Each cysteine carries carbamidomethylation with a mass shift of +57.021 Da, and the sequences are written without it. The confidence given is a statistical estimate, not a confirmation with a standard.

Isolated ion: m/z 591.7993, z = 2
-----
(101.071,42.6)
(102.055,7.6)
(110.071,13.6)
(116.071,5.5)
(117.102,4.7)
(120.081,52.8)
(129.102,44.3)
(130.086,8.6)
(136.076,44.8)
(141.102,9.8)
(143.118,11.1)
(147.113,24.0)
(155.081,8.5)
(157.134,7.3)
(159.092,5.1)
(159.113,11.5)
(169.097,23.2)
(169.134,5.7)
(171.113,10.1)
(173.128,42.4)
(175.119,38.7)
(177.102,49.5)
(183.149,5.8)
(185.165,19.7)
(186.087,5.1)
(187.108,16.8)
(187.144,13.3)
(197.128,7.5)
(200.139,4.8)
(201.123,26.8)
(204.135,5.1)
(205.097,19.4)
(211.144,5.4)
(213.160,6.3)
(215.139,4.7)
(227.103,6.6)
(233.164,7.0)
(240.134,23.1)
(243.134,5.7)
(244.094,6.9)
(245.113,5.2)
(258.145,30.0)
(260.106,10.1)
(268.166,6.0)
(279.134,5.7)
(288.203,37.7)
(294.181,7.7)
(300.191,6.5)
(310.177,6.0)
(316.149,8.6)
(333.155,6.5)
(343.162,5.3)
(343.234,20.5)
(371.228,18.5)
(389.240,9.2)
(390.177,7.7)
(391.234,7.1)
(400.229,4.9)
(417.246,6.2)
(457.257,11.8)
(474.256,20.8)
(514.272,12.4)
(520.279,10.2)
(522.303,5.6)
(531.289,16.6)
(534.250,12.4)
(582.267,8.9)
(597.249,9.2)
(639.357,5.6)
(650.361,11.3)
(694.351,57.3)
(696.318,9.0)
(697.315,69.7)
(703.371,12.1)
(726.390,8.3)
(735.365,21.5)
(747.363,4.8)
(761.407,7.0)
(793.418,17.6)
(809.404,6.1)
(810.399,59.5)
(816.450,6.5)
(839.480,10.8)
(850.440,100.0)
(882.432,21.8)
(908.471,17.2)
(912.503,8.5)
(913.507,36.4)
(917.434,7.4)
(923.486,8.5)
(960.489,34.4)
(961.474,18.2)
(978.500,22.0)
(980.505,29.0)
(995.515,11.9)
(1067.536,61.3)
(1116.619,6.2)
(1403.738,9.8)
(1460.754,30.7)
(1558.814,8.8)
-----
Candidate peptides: {"GFQGVYNLER": "near certain, 99%"}
Modifications: none; Formula: C53H79N15O16; Theoretical neutral mass: 1181.5829 Da; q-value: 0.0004; Order taken from the database: G1-F2, L8-E9
Interpreted peaks:
* 175.119 = y1 +R
* 417.246 = y3 +LE
* 531.289 = y4 +N
* 694.351 = y5 +Y
* 793.418 = y6 +V
* 850.440 = y7 +G
* 978.500 = y8 +Q
* 205.097 = b2 +GF
* 333.155 = b3 +Q
* 390.177 = b4 +G
* 960.489 = y8-H2O
* 961.474 = y8-NH3
* 177.102 = a2
* 101.071 = Imm-Q
* 102.055 = Imm-E
* 120.081 = Imm-F
* 136.076 = Imm-Y

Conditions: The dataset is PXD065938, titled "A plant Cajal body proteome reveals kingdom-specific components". The sample was taken from Nicotiana benthamiana. Protein cleavage by trypsin. Peaks come from MaxQuant's processed lists, in which most multiply charged fragments are given as 1+.